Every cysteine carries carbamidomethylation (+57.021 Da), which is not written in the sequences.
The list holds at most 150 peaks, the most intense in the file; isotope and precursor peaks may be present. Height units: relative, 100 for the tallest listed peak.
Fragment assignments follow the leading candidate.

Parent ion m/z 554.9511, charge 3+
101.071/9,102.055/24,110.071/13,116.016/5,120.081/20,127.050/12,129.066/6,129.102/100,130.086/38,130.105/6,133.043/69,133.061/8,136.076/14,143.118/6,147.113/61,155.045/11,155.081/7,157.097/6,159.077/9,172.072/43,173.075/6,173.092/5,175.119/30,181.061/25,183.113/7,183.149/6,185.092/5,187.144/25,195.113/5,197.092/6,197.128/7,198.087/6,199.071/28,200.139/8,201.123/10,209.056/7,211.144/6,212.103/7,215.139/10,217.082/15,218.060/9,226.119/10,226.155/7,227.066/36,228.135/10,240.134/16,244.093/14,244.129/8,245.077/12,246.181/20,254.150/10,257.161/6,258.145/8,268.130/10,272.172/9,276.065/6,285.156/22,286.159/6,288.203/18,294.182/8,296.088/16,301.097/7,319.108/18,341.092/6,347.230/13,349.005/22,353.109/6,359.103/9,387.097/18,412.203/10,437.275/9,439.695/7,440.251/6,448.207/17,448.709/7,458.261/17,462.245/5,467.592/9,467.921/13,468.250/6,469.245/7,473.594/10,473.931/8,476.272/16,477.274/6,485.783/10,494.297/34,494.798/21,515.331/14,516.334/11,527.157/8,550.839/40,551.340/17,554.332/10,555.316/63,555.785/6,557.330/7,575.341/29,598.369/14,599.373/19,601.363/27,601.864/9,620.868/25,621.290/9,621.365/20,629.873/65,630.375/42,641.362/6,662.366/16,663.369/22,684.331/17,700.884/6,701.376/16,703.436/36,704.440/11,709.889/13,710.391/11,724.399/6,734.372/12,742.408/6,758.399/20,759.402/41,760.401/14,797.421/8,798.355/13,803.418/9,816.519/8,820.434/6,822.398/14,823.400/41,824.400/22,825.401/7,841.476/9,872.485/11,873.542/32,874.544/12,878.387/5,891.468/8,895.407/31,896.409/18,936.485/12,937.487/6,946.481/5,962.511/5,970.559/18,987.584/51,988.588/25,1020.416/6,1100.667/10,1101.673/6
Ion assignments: 147.113 is y1 +K, 246.181 is y2 +V, 347.230 is y3 +T, 476.272 is y4 +E, 575.341 is y5 +V, 703.436 is y6 +K, 816.519 is y7 +I, 873.542 is y8 +G, 437.275 is y8++, 987.584 is y9 +N, 494.297 is y9++, 1100.667 is y10 +I, 550.839 is y10++, 601.363 is y11++ +T, 629.873 is y12++ +G, 709.889 is y13++ +C, 473.594 is y13+++, 245.077 is b2 +ED, 129.102 is y1-H2O, 130.086 is y1-NH3, 458.261 is y4-H2O, 557.330 is y5-H2O, 970.559 is y9-NH3, 485.783 is y9-NH3++, 620.868 is y12-H2O++, 700.884 is y13-H2O++, 701.376 is y13-NH3++, 758.399 is y14-H2O++, 227.066 is b2-H2O, 387.097 is b3-H2O, 102.055 is a1, 217.082 is a2, 285.156 is internal ING, 301.097 is internal CGT-H2O, 319.108 is internal CGT, 133.043 is Imm-C(cam), 130.105 is y1-H2O iso1, 286.159 is internal ING iso1, 473.931 is y13+++ iso1, 477.274 is y4 iso1, 494.798 is y9++ iso1, 551.340 is y10++ iso1, 601.864 is y11++ iso1, 621.365 is y12-H2O++ iso1, 630.375 is y12++ iso1, 704.440 is y6 iso1, 710.391 is y13++ iso1, 874.544 is y8 iso1, 988.588 is y9 iso1, 1101.673 is y10 iso1
Matches: {"EDCGTINGIKVETVK": "high, 99%"}
Modifications: only the fixed ones; Chemical formula: C69H119N19O26S; Theoretical neutral mass: 1661.8294 Da; Intensity explained: 49%; Bond coverage: 13 of 14; Precursor neutral mass: 1661.831 Da

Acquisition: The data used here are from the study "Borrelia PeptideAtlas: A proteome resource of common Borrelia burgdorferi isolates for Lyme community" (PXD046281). Species of origin: Borreliella burgdorferi. Sample conditions: run type: fraction series; strain: B31-5A4; extract: total proteome, high pH reversed-phase fractionation; fraction: fraction 11.